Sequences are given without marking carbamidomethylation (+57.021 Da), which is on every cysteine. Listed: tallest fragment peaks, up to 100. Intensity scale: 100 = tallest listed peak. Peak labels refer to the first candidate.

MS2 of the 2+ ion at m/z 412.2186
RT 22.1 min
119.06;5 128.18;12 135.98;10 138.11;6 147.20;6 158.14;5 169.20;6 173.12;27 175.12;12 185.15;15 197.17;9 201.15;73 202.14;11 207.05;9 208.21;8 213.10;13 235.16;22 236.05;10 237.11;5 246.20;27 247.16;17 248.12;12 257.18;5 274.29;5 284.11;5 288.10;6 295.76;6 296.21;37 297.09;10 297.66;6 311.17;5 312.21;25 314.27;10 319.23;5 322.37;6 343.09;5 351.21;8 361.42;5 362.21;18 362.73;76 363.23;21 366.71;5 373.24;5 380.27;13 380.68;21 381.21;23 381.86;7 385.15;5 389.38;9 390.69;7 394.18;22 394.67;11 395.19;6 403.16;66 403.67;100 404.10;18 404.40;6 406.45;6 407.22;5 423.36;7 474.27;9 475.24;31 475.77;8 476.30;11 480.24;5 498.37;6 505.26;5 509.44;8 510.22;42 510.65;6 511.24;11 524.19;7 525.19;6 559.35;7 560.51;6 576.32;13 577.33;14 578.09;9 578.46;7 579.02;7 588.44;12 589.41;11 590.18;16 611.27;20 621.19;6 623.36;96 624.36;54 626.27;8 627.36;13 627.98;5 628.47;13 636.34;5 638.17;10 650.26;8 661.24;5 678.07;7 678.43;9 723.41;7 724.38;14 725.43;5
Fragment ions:
158.14: y1-NH3
173.12: a2
175.12: y1
201.15: b2
296.21: b3-H2O
312.21: y5 2+
314.27: b3
362.73: y6 2+
403.67: p-H2O 2+
423.36: y3
510.22: y4
623.36: y5
724.38: y6
725.43: y6 iso1
Suggested sequence: VTLSTM[Oxidation]R, 98%
Modifications: oxidation on M6
Theoretical neutral mass: 822.4269 Da
Matched intensity: 36%
Backbone bonds with an ion: 5 of 6
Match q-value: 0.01
From protein: V-type proton ATPase subunit H (AB1Y20_004978, A0AB34J4X6)
Order not fixed by the main ion series: T5-M6

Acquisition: Sample: Prymnesium parvum. The protease used was trypsin. MS/MS on Orbitrap Fusion, fragmentation by CID. Fragment tolerance: 0.5 m/z.